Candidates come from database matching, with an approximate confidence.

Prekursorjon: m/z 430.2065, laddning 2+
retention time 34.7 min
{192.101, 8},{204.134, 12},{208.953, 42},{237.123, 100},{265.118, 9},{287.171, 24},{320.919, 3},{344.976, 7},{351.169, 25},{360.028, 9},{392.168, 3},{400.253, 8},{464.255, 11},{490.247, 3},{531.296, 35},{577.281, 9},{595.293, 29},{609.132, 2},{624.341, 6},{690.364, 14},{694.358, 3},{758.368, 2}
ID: TYMIM(+15.99)GK
How sure: 0.99
Elemental formula: C37H62N8O11S2 | Monoisotopic mass: 858.3979 Da | Precursor error: +0.6 ppm | Explained intensity: 72% | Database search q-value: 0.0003 | Measured neutral mass: 858.398 Da | Order not shown by the fragments: T1-Y2, G6-K7
Annotated peaks: 237.123 [a(2)], 531.296 [y(5)-CH4SO], 595.293 [y(5)], 351.169 [y(3)], 287.171 [y(3)-CH4SO], 204.134 [y(2)], 464.255 [y(4)], 265.118 [b(2)], 400.253 [y(4)-CH4SO], 694.358 [y(6)-CH4SO], 392.168 [internal MIM(+15.99)]

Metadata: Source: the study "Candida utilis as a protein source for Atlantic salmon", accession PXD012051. This sample is of Salmo salar origin. The proteins were cleaved with trypsin. Data acquired on Q Exactive.